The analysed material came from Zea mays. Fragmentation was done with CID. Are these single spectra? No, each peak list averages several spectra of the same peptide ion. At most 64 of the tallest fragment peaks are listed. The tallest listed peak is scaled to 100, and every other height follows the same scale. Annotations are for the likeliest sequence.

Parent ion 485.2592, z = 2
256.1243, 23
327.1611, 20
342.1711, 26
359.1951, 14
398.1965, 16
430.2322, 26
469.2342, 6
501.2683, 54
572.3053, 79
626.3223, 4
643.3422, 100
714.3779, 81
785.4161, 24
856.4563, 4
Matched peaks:
  359.20 y3+
  430.23 y4+
  501.27 y5+
  572.31 y6+
  643.34 y7+
  714.38 y8+
  785.42 y9+
  856.46 y10+
  256.12 b3+
  327.16 b4+
  398.20 b5+
  469.23 b6+
  342.17 y3-NH3+
  626.32 y7-NH3+
Proposed sequence: (ac)-AAAAAAAAPSR 99%
Mods: acetylation on the N-terminus
Elemental formula: C40H68N14O14
Theoretical neutral mass: 968.5039 Da
Intensity explained: 100%